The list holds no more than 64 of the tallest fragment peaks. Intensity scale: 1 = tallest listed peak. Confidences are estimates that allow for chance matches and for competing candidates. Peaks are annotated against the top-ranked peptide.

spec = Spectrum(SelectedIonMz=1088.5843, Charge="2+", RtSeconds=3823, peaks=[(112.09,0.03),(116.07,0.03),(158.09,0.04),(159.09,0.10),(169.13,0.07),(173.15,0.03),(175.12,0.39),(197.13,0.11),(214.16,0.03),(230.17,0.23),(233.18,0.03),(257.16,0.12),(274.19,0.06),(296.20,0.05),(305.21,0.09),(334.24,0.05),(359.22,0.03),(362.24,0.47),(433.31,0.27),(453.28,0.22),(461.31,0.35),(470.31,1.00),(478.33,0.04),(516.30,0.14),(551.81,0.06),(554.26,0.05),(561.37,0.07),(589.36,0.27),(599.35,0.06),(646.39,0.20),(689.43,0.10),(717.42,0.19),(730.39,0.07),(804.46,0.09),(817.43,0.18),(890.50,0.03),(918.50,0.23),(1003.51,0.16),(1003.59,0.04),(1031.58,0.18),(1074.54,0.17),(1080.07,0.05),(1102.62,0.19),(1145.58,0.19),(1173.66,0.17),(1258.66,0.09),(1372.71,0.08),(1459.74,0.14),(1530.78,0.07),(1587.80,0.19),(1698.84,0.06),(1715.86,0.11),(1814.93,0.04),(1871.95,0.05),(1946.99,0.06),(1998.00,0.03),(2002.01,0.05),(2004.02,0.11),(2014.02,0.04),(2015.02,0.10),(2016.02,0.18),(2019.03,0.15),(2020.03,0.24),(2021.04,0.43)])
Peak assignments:
175.12 → y1 +R
274.19 → y2 +V
470.31 → y4 +PV
599.35 → y5 +E
730.39 → y6 +M
817.43 → y7 +S
1003.51 → y8 +W
1074.54 → y9 +A
1145.58 → y10 +A
1258.66 → y11 +L
1372.71 → y12 +N
1459.74 → y13 +S
1530.78 → y14 +A
1587.80 → y15 +G
1715.86 → y16 +Q
1814.93 → y17 +V
362.24 → b1 +(+304.21)-G
461.31 → b2 +V
589.36 → b3 +Q
646.39 → b4 +G
717.42 → b5 +A
804.46 → b6 +S
918.50 → b7 +N
1031.58 → b8 +L
1102.62 → b9 +A
1173.66 → b10 +A
158.09 → y1-NH3
257.16 → y2-NH3
453.28 → y4-NH3
1698.84 → y16-NH3
334.24 → a1
433.31 → a2
561.37 → a3
689.43 → a5
890.50 → a7
1003.59 → a8
1080.07 → precursor-NH3^2
169.13 → internal PV-CO
197.13 → internal PV
296.20 → internal PVV
112.09 → imm. R-NH3
159.09 → imm. W
305.21 → cleaved tag
Likeliest peptide: (+304.21)-GVQGASNLAAWSMEPVVR [99%]
Molecular formula: C89[13C]7H155N25[15N]2O28S; Calculated mass: 2175.1431 Da; Share of listed intensity explained: 77%; Bonds covered: 16 of 17; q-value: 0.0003; Taxon: Mus musculus; Precursor neutral mass: 2175.154 Da

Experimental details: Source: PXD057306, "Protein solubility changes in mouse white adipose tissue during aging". The sample was taken from Mus musculus. The study examines how protein solubility (the insoluble proteome) changes in mouse white adipose tissue with aging. Soluble and insoluble tissue fractions were labeled with 18-plex TMT, pooled into one mix, and analyzed as a series of basic pH reverse phase fractions. Conditions of this sample: run type: fraction series; material: white adipose tissue; fraction: basic pH reverse phase fraction 40. Enzyme used for proteolysis: trypsin. Acquisition: HCD on Q Exactive HF.